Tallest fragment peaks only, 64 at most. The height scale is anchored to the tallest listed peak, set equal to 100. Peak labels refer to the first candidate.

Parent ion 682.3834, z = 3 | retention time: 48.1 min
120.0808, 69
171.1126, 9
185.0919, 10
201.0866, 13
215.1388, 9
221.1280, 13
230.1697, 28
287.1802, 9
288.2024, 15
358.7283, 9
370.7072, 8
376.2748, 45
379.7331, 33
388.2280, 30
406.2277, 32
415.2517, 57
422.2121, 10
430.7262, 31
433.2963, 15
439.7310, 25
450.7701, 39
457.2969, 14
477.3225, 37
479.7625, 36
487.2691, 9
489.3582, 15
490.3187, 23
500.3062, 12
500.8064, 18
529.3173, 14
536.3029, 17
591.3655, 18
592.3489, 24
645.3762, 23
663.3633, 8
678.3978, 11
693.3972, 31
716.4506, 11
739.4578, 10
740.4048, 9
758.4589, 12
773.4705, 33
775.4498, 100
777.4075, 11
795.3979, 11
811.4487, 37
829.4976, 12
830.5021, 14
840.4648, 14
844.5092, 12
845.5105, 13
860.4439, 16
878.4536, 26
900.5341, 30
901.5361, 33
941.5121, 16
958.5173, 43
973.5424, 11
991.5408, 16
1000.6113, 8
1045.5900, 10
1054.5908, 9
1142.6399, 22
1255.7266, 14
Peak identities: 376.2748 y1 | 477.3225 y2 | 592.3489 y3 | 693.3972 y4 | 840.4648 y5 | 941.5121 y6 | 1054.5908 y7 | 663.3633 b4 | 777.4075 b5 | 878.4536 b6 | 991.5408 b7 | 860.4439 b6-H2O | 120.0808 immonium F | 230.1697 cleaved tag
Peptide call: [+229.1629]-ATFNNTIITFTDTK[+229.1629]
Confidence: 0.99
Modified residues: a TMT 6/10/11-plex tag on the N-terminus and a TMT 6/10/11-plex tag on K14 | Elemental formula: C87[13C]8H151N19[15N]2O28 | Theoretical neutral mass: 2044.1247 Da | Backbone bonds with an ion: 10 of 13 | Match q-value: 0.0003 | Protein match: Small ribosomal subunit protein uS11 (rpsK, A0A6P1ZCP9) | Residues: 25-38 | Observed mass: 2044.128 Da | Specificity: one end was not made by the enzyme | Residues whose order the peaks leave open: A1-N4

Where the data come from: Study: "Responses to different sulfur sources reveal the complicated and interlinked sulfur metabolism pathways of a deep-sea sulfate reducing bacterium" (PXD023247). The origin of the sample is Oceanidesulfovibrio marinus. Conditions of this sample: run type: fraction series; strain: CS1; material: cells. The protease here was trypsin. Note that the data were acquired on Q Exactive Plus with HCD fragmentation.